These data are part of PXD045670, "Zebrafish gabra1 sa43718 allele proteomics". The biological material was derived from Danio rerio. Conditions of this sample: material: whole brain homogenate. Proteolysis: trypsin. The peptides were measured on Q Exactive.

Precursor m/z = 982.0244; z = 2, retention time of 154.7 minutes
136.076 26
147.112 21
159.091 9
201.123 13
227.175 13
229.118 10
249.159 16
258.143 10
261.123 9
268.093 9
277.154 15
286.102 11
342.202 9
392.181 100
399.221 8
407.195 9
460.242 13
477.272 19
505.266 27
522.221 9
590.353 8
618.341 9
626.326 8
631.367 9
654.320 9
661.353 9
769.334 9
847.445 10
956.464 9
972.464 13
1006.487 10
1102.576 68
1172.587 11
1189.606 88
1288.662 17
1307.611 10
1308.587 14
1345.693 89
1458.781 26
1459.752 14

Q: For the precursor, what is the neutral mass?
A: 1962.034 Da. Working: subtract the proton mass 1.00728 from the m/z, then multiply by 2.

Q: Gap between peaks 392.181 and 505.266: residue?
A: The spacing of 113.085 matches leucine or isoleucine (L/I), whose residue mass is 113.084.

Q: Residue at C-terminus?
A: Residue: lysine (K).

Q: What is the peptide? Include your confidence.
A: LYDLLGVSPSASENELKK, 0.85 or LYDILGVSPSASENELKK, 0.15
The I/L forms fit the peaks equally well.

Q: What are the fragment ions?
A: imm(Y) 136.08, y1 147.11, int. DL-CO 201.12, int. LL 227.18, int. DL 229.12, a2 249.16, b2 277.15, int. DLL 342.20, b3 392.18, int. DLLG 399.22, a4 477.27, b4 505.27, a5 590.35, b5 618.34, y5 631.37, y7 847.45, y10 1102.58, y11-NH3 1172.59, y11 1189.61, y12 1288.66, y13 1345.69, y14 1458.78